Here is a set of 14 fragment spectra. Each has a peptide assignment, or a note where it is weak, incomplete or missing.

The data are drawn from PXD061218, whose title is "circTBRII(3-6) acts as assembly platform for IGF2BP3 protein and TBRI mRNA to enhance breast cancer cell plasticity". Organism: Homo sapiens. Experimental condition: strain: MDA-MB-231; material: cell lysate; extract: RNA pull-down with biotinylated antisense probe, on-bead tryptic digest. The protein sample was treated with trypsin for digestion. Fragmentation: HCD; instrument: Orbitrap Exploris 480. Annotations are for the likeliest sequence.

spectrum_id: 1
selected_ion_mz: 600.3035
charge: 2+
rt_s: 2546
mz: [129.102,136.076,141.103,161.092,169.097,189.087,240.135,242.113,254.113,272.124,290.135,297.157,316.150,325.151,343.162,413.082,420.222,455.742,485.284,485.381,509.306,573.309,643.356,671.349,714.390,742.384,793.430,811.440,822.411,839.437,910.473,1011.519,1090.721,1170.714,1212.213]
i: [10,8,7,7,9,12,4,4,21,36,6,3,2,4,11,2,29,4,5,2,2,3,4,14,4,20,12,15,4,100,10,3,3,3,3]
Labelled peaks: 485.284 y4; 671.349 y6 +AS[Formyl]; 742.384 y7 +A; 839.437 y8 +P; 420.222 y8 2+; 910.473 y9 +A; 455.742 y9 2+; 1011.519 y10 +T; 189.087 b2 +TS; 290.135 b3 +T; 822.411 y8-NH3; 272.124 b3-H2O; 343.162 b4-H2O; 161.092 a2; 141.103 internal-AP-CO; 169.097 internal-AP; 240.135 internal-APA
Best match: TSTAPAAS[Formyl]PNVR, highly likely, 85%
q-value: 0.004; From protein: Pyruvate carboxylase, mitochondrial (PC, P11498); Location: 19-30; Order taken from the database: T1-S2, A7-S8, P9-R12

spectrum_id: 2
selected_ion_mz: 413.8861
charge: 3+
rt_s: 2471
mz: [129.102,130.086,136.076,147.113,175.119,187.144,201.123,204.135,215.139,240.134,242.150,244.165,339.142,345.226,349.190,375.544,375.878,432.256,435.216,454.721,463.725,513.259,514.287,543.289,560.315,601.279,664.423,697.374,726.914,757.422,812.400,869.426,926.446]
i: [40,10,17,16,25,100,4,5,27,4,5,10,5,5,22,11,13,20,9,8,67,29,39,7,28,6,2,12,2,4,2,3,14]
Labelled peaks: 175.119 y1 +R; 345.226 y3 +GI; 432.256 y4 +S; 560.315 y5 +Q; 697.374 y6 +H; 349.190 y6 2+; 812.400 y7 +N[Deamidated]; 869.426 y8 +G; 435.216 y8 2+; 926.446 y9 +G; 463.725 y9 2+; 513.259 y10 2+ +V; 215.139 b2 +TL; 543.289 y5-NH3; 454.721 y9-H2O 2+; 187.144 a2
Best match: TLVGGN[Deamidated]HQSGIR, almost certain, 99%
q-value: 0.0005; From protein: F-box DNA helicase 1 (FBH1, Q8NFZ0); Location: 726-737; Order taken from the database: T1-L2, G10-I11

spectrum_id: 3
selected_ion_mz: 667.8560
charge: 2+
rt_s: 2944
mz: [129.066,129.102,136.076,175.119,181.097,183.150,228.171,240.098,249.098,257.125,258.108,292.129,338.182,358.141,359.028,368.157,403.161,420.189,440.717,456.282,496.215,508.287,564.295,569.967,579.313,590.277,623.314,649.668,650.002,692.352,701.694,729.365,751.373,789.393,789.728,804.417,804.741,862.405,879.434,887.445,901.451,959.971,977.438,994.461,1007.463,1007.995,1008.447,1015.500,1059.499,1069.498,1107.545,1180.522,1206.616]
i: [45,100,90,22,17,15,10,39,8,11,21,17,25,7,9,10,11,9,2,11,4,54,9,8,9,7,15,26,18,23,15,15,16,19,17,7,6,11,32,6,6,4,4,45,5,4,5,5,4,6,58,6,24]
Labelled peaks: 175.119 y1 +R; 338.182 y2 +Y; 508.287 y4 +GL; 623.314 y5 +N[Deamidated]; 751.373 y6 +Q; 879.434 y7 +Q; 994.461 y8 +D; 1107.545 y9 +I; 1206.616 y10 +V; 228.171 b2 +KV; 456.282 b4 +ID; 862.405 y7-NH3; 977.438 y8-NH3; 257.125 internal-QQ; 136.076 imm. Y
Best match: KVIDQQN[Deamidated]GLYR, almost certain, 99%
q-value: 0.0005; From protein: Replication protein A 70 kDa DNA-binding subunit (RPA1, P27694); Location: 489-499; Order taken from the database: G8-L9

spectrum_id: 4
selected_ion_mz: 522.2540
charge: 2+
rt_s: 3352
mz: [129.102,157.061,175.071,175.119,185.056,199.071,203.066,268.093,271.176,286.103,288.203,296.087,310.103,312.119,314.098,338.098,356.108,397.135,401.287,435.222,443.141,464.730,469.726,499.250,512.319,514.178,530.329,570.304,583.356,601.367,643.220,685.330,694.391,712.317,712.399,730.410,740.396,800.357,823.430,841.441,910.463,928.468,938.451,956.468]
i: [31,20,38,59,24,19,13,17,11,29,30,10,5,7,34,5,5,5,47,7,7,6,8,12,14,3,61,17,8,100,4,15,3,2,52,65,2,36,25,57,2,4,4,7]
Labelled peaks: 175.119 y1 +R; 288.203 y2 +I; 401.287 y3 +I; 530.329 y4 +E; 601.367 y5 +A; 730.410 y6 +E; 841.441 y7 +E[Dehydrated]; 928.468 y8 +S; 203.066 b2 +DS; 314.098 b3 +E[Dehydrated]; 443.141 b4 +E; 514.178 b5 +A; 643.220 b6 +E; 271.176 y2-NH3; 512.319 y4-H2O; 583.356 y5-H2O; 712.399 y6-H2O; 823.430 y7-H2O; 910.463 y8-H2O; 185.056 b2-H2O; 296.087 b3-H2O; 175.071 a2; 286.103 a3; 199.071 internal-SE[Dehydrated]; 312.119 internal-E[Dehydrated]EA
Best match: DSE[Dehydrated]EAEIIR, more likely than not, 65% or DSEE[Dehydrated]AEIIR, less likely, 25%
Positional isomers that this scan does not fully resolve.
From protein: Poly [ADP-ribose] polymerase 1 (PARP1, P09874); Location: 807-815

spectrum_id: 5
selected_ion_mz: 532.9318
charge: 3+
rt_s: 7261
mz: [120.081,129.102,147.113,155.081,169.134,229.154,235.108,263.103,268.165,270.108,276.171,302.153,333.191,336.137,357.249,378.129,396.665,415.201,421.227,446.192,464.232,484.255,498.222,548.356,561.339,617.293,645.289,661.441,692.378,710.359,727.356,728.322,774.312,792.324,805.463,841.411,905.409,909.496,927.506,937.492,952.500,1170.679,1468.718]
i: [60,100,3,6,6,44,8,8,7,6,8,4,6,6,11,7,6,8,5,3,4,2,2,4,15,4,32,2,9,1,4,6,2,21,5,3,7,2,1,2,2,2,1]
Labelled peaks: 229.154 y2 +PL; 357.249 y3 +K; 561.339 y5 +GF; 692.378 y6 +M; 805.463 y7 +L; 952.500 y8 +M[Oxidation]; 263.103 b2 +FD; 378.129 b3 +D; 645.289 b6 +PGL; 792.324 b7 +M[Oxidation]; 905.409 b8 +L; 728.322 b7-CH4SO; 774.312 b7-H2O; 841.411 b8-CH4SO; 235.108 a2; 617.293 a6; 155.081 internal-PG; 268.165 internal-PGL; 270.108 internal-DPG; 276.171 internal-FK; 302.153 internal-LMG; 333.191 internal-GFK; 336.137 internal-MGF; 415.201 internal-PGLM[Oxidation]; 464.232 internal-MGFK; 120.081 imm. F
Best match: FDDPGLM[Oxidation]LMGFKPL, almost certain, 99%
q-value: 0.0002; From protein: X-ray repair cross-complementing protein 6 (XRCC6, P12956); Location: 340-353; Order taken from the database: F1-D2, P4-L6, G10-F11, P13-L14

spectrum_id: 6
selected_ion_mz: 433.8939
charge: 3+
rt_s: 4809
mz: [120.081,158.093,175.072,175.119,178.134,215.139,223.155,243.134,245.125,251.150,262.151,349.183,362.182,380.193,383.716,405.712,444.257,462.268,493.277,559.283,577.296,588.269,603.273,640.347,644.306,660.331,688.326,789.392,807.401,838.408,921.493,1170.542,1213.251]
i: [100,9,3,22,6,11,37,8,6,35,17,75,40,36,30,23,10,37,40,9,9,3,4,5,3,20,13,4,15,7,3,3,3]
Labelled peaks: 175.119 y1 +R; 262.151 y2 +S; 349.183 y3 +S; 462.268 y4 +L; 577.296 y5 +D; 660.331 y6 +T[Dehydrated]; 807.401 y7 +F; 251.150 b2 +HI; 380.193 b3 +E; 493.277 b4 +I; 640.347 b5 +F; 838.408 b7 +T[Dehydrated]D; 158.093 y1-NH3; 245.125 y2-NH3; 444.257 y4-H2O; 559.283 y5-H2O; 789.392 y7-H2O; 362.182 b3-H2O; 223.155 a2; 175.072 internal-SS; 215.139 internal-IE-CO; 243.134 internal-IE; 120.081 imm. F
Best match: HIEIFT[Dehydrated]DLSSR, more likely than not, 75% or HIEIFTD[Dehydrated]LSSR, less likely, 10%
Positional isomers that this scan does not fully resolve.
From protein: X-ray repair cross-complementing protein 5 (XRCC5, P13010); Location: 131-141

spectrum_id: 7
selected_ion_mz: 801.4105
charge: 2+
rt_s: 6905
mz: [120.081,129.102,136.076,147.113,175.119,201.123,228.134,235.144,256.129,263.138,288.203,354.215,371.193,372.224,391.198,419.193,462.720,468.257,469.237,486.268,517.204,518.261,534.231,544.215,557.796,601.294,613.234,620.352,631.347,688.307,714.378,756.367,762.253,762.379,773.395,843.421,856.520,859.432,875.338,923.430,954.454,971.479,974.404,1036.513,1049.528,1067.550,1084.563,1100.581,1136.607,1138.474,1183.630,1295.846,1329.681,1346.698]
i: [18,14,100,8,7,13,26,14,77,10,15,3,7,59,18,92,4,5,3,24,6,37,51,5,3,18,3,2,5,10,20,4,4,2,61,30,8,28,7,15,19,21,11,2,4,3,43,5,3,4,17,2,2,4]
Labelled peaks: 147.113 y1 +K; 372.224 y4 +PGA; 486.268 y5 +N; 601.294 y6 +D; 714.378 y7 +L; 843.421 y8 +E; 971.479 y9 +Q; 1084.563 y10 +L; 1183.630 y11 +V; 1346.698 y12 +Y; 256.129 b2 +[Formyl]-NI; 419.193 b3 +Y; 518.261 b4 +V; 631.347 b5 +L; 129.102 y1-H2O; 201.123 y2-NH3; 354.215 y4-H2O; 469.237 y5-NH3; 954.454 y9-NH3; 1329.681 y12-NH3; 228.134 a2; 391.198 a3; 235.144 internal-YV-CO; 263.138 internal-YV; 371.193 internal-LQE; 136.076 imm. Y
Best match: [Formyl]-NIYVLQELDNPGAK, highly likely, 90%
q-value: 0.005; From protein: X-ray repair cross-complementing protein 6 (XRCC6, P12956); Location: 101-114; Order taken from the database: N1-I2, P11-A13

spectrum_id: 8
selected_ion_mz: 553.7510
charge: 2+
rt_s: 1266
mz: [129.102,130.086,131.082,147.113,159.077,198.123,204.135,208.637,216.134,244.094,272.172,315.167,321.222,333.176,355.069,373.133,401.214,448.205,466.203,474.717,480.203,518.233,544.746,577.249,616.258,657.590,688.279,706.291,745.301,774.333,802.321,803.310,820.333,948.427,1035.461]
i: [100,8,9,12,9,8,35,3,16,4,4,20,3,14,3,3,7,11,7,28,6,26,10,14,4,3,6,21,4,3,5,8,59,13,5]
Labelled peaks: 147.113 y1 +K; 204.135 y2 +G; 333.176 y3 +E; 448.205 y4 +D; 577.249 y5 +E; 706.291 y6 +E; 820.333 y7 +N; 948.427 y8 +K; 474.717 y8 2+; 1035.461 y9 +S; 518.233 y9 2+; 159.077 b2 +AS; 401.214 b4 +KN; 774.333 b7 +EED; 129.102 y1-H2O; 130.086 y1-NH3; 315.167 y3-H2O; 688.279 y6-H2O; 802.321 y7-H2O; 803.310 y7-NH3; 466.203 y8-NH3 2+; 131.082 a2; 544.746 prec-H2O 2+; 198.123 internal-SK-H2O; 216.134 internal-SK; 244.094 internal-NE; 373.133 internal-NEE
Best match: ASKNEEDEGK, almost certain, 99%
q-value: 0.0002; From protein: Isoform 2 of Heterogeneous nuclear ribonucleoprotein D0 (HNRNPD, Q14103-2); Location: 70-79; Order taken from the database: none

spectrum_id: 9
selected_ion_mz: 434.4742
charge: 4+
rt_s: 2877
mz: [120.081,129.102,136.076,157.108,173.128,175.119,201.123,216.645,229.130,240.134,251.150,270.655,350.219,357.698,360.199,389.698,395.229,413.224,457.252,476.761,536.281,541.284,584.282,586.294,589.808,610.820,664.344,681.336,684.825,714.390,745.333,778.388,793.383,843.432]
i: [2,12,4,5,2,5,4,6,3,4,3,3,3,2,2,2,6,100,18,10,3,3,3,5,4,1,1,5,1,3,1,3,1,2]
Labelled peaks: 175.119 y1 +R; 360.199 y3 +GQ; 457.252 y4 +P; 229.130 y4 2+; 586.294 y5 +E; 714.390 y6 +K; 357.698 y6 2+; 843.432 y7 +E; 350.219 b3 +VLH; 536.281 b5 +N[Deamidated]A; 664.344 b6 +Q; 793.383 b7 +E; 157.108 y1-H2O; 684.825 y12-NH3 2+
Best match: VLHN[Deamidated]AQEVEKEPGQR, highly likely, 90%
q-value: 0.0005; From protein: DNA ligase 3 (LIG3, P49916); Location: 454-468; Order taken from the database: V1-H3, N4-A5, G13-Q14

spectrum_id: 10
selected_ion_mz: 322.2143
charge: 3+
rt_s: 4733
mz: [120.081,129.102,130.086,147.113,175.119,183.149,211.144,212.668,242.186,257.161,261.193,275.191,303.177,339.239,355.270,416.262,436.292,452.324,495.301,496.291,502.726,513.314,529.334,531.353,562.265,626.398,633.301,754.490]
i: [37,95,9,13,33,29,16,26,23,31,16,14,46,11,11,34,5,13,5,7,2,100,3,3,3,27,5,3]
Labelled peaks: 175.119 y1 +R; 303.177 y2 +Q; 416.262 y3 +L; 513.314 y4 +P; 257.161 y4 2+; 626.398 y5 +I; 754.490 y6 +K; 211.144 b2 +PL; 339.239 b3 +K; 452.324 b4 +I; 275.191 b5 2+ +P; 495.301 y4-H2O; 496.291 y4-NH3; 183.149 a2; 242.186 internal-LK; 355.270 internal-LKI
Best match: PLKIPLQR, almost certain, 99%
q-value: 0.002; From protein: Mitochondrial genome maintenance exonuclease 1 (MGME1, Q9BQP7); Location: 120-127; Order taken from the database: P1-L2

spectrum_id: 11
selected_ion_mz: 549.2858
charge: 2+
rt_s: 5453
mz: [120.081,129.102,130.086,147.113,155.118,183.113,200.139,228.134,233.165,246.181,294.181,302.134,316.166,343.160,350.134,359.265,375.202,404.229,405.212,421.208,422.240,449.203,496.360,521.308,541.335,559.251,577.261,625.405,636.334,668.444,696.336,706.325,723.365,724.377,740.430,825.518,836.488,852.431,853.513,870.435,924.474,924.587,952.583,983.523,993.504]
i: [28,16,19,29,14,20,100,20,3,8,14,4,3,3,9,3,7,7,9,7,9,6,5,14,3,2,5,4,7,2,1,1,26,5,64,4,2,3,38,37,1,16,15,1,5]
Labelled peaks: 147.113 y1 +K; 294.181 y2 +F; 422.240 y3 +Q; 521.308 y4 +V; 636.334 y5 +D; 723.365 y6 +S; 870.435 y7 +F; 983.523 y8 +L; 228.134 b2 +NL; 375.202 b3 +F; 577.261 b5 +SD; 129.102 y1-H2O; 130.086 y1-NH3; 404.229 y3-H2O; 405.212 y3-NH3; 852.431 y7-H2O; 559.251 b5-H2O; 200.139 a2; 302.134 internal-SDV; 343.160 internal-DVQ; 350.134 internal-FSD; 449.203 internal-FSDV; 120.081 imm. F
Best match: NLFSDVQFK, almost certain, 99%
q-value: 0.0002; From protein: X-ray repair cross-complementing protein 6 (XRCC6, P12956); Location: 152-160; Order taken from the database: none

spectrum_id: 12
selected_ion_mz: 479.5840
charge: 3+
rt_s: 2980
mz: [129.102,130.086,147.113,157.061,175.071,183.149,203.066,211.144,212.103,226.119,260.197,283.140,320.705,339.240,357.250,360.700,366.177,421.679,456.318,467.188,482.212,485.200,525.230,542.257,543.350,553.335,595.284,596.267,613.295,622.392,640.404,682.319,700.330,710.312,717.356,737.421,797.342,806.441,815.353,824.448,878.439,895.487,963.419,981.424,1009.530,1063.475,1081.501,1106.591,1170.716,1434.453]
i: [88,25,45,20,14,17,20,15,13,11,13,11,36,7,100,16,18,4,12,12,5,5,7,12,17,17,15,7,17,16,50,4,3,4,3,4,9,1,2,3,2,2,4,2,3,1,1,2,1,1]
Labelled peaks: 147.113 y1 +K; 260.197 y2 +L; 357.250 y3 +P; 456.318 y4 +V; 543.350 y5 +S; 640.404 y6 +P; 320.705 y6 2+; 737.421 y7 +D[Dehydrated]; 824.448 y8 +S; 895.487 y9 +A; 1009.530 y10 +N; 1106.591 y11 +P; 203.066 b2 +SD; 542.257 b5 +KPN; 613.295 b6 +A; 700.330 b7 +S; 797.342 b8 +D[Dehydrated]; 981.424 b10 +PS; 129.102 y1-H2O; 130.086 y1-NH3; 339.240 y3-H2O; 622.392 y6-H2O; 360.700 y7-NH3 2+; 806.441 y8-H2O; 525.230 b5-NH3; 595.284 b6-H2O; 596.267 b6-NH3; 682.319 b7-H2O; 963.419 b10-H2O; 482.212 b10-H2O 2+; 1063.475 b11-NH3; 175.071 a2; 183.149 internal-PL-CO; 211.144 internal-PL; 212.103 internal-PN; 283.140 internal-PNA; 467.188 internal-PNASD[Dehydrated]
Best match: SDKPNASD[Dehydrated]PSVPLK, highly likely, 85%
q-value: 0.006; From protein: Mitochondrial genome maintenance exonuclease 1 (MGME1, Q9BQP7); Location: 109-122; Order taken from the database: S1-D2

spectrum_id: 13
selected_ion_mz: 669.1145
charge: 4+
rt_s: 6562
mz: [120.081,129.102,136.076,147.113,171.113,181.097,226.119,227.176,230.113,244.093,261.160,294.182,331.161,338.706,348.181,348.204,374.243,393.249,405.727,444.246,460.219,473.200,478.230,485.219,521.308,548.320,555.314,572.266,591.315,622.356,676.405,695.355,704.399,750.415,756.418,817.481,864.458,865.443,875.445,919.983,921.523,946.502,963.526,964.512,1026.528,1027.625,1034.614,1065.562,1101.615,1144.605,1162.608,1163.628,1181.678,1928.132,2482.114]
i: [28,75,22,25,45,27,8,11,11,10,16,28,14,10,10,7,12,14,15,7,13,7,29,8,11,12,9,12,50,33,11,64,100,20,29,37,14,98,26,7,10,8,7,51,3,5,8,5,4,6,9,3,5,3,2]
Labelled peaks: 147.113 y1 +K; 294.182 y2 +F; 393.249 y3 +V; 521.308 y4 +Q; 261.160 y4 2+; 622.356 y5 +T; 750.415 y6 +Q; 865.443 y7 +N[Deamidated]; 964.512 y8 +V; 1065.562 y9 +T; 1162.608 y10 +P; 331.161 b3 +SDK; 478.230 b4 +F; 591.315 b5 +L; 704.399 b6 +I; 817.481 b7 +I; 1027.625 b9 +PL; 756.418 b13 2+; 129.102 y1-H2O; 946.502 y8-H2O; 1144.605 y10-H2O; 919.983 y16-H2O 2+; 1163.628 y20-NH3 2+; 460.219 b4-H2O; 676.405 a6; 227.176 internal-LI; 230.113 internal-QT; 244.093 internal-N[Deamidated]Q; 348.204 internal-PLH; 374.243 internal-FLI; 473.200 internal-N[Deamidated]QTQ; 485.219 internal-HSLM[Oxidation]; 548.320 internal-PLHSL; 695.355 internal-PLHSLM[Oxidation]; 120.081 imm. F
Best match: SDKFLIIPLHSLM[Oxidation]PTVN[Deamidated]QTQVFK, highly likely, 95%
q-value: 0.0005; From protein: ATP-dependent DNA/RNA helicase DHX36 (DHX36, Q9H2U1); Location: 516-538; Order taken from the database: S1-K3, P8-L9, H10-M13

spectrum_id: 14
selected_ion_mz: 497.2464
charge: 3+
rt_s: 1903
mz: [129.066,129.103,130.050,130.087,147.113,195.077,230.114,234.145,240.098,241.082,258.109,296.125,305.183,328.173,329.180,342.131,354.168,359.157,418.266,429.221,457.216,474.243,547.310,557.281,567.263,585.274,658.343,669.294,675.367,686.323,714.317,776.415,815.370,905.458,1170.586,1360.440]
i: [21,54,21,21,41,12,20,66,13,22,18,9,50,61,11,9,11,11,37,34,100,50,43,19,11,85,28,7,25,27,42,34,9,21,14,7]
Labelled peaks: 147.113 y1 +K; 234.145 y2 +S; 305.183 y3 +A; 418.266 y4 +L; 547.310 y5 +E; 675.367 y6 +Q; 776.415 y7 +T; 905.458 y8 +E; 328.173 b4; 457.216 b5 +E; 585.274 b6 +Q; 714.317 b7 +E; 815.370 b8 +T; 129.103 y1-H2O; 130.087 y1-NH3; 658.343 y6-NH3; 329.180 y6-H2O 2+; 567.263 b6-H2O; 429.221 a5; 557.281 a6; 686.323 a7; 230.114 internal-TQ; 240.098 internal-EQ-H2O; 258.109 internal-EQ; 359.157 internal-QET
Best match: RGGGEQETQELASK, almost certain, 99%
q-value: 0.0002; From protein: Transcriptional regulator protein Pur-beta (PURB, Q96QR8); Location: 24-37; Order taken from the database: R1-G4